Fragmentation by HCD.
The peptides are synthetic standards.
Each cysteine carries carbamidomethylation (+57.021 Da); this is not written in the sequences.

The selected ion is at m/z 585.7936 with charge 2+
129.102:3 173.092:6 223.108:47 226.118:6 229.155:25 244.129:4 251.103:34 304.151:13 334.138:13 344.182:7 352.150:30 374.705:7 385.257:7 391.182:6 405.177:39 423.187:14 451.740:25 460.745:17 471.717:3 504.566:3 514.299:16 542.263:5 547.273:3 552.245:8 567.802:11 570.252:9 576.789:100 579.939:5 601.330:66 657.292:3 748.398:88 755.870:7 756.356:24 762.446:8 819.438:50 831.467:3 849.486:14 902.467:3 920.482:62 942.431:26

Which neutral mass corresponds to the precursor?
1169.573 Da, where the mass equals 2 times (m/z − 1.00728).

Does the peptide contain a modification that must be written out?
No, none to report.

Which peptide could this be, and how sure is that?
* SYTAFSERPL (99%)

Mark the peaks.
229.155: y2 +PL, 385.257: y3 +R, 514.299: y4 +E, 601.330: y5 +S, 748.398: y6 +F, 374.705: y6(2+), 819.438: y7 +A, 920.482: y8 +T, 460.745: y8(2+), 251.103: b2 +SY, 352.150: b3 +T, 423.187: b4 +A, 570.252: b5 +F, 657.292: b6 +S, 942.431: b8 +ER, 471.717: b8(2+), 902.467: y8-H2O, 451.740: y8-H2O(2+), 334.138: b3-H2O, 405.177: b4-H2O, 552.245: b5-H2O, 223.108: a2, 542.263: a5, 576.789: prec-H2O(2+), 173.092: TA internal

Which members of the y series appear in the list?
y2, y3, y4, y5, y6, y7 and y8.

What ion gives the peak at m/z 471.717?
The identity of the m/z 471.717 peak is b8(2+): the first 8 residues (SYTAFSER), charge 2+.

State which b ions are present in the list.
b2, b3, b4, b5, b6 and b8.

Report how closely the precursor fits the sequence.
A theoretical m/z of 585.7931 puts the error at +0.8 ppm.